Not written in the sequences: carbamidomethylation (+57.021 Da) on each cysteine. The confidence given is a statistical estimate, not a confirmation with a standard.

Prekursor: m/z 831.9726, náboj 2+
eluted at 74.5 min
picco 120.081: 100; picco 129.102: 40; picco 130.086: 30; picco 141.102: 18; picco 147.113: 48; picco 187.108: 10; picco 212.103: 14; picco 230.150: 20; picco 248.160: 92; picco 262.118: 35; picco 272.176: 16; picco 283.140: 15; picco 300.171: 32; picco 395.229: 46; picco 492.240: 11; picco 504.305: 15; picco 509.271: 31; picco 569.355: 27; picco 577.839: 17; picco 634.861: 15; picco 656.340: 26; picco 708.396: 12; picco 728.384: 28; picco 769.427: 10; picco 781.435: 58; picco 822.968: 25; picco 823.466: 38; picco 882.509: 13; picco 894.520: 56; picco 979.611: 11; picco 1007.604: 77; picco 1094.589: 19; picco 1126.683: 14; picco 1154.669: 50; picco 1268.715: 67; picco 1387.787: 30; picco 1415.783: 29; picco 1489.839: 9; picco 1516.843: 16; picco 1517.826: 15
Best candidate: IWLRPDIIFNFTK [high, 99%]
Theoretical neutral mass: 1661.9293 Da; Organism: Psylliodes chrysocephalus; Order taken from the database: I1-W2, L3-R4, P5-D6
What each peak is:
imm(F)	120.081
y(2)+	248.160
b(8)+	1007.604
b(10)+	1268.715
b(6)+	781.435
b(7)+	894.520
b(9)+	1154.669
y(1)+	147.113
y(3)+	395.229
y(1)-H2O+	129.102
prec-NH3++	823.466
int(FN)	262.118
b(2)+	300.171
y(4)+	509.271
a(11)+	1387.787
y(1)-NH3+	130.086
b(11)+	1415.783
b(4)+	569.355
y(5)+	656.340
prec-H2O++	822.968
y(2)-H2O+	230.150
y(9)+	1094.589
b(9)++	577.839
a(2)+	272.176
b(12)+	1516.843
b(10)++	634.861
b(8)++	504.305
a(9)+	1126.683
y(7)+	882.509
b(11)++	708.396
a(8)+	979.611
y(4)-NH3+	492.240
y(6)+	769.427

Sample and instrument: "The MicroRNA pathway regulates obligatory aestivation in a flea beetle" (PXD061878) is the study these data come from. The sample was sourced from Psylliodes chrysocephalus. Digestion was done with trypsin. For these measurements the instrument was Q Exactive and fragmentation was done by HCD.